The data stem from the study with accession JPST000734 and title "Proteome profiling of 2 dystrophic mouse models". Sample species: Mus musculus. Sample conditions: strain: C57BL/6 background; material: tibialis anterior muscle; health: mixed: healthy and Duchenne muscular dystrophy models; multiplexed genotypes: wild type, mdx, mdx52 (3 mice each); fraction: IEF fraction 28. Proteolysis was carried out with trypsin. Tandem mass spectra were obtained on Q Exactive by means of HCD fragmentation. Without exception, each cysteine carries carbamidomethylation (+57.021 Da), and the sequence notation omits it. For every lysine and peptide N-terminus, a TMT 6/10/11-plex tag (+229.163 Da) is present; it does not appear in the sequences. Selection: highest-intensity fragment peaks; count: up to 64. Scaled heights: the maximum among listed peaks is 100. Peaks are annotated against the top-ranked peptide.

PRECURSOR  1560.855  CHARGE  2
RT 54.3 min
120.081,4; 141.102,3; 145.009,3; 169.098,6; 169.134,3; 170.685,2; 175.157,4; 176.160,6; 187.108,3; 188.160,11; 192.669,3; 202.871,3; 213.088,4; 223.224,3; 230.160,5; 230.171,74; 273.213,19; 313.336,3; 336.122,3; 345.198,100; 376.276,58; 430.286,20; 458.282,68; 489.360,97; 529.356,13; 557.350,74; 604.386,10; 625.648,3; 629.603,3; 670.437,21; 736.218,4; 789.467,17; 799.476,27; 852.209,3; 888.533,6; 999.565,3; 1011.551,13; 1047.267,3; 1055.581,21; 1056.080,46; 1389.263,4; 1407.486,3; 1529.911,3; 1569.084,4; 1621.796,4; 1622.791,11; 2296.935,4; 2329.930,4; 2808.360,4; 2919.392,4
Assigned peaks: y1 +K at 376.276; y2 +L at 489.360; y3 +D at 604.386; y5 +GQ at 789.467; y6 +V at 888.533; y17++ at 1055.581; b1 +D at 345.198; b2 +L at 458.282; b3 +V at 557.350; b4 +I at 670.437; b5 +E at 799.476; b7 +PD at 1011.551; y7-NH3 at 999.565; a2 at 430.286; a3 at 529.356; internal PA-CO at 141.102; internal PA at 169.098; internal SV at 187.108; internal PD at 213.088; imm F at 120.081; cleaved tag at 230.171; y17++ iso1 at 1056.080
Call: DLVIEPDVRPAFSSYSVQVGQDLK, strong
Modified residues: only the fixed ones; Calculated mass: 3119.6909 Da; Explained intensity: 84%; Backbone bonds with an ion: 11 of 23; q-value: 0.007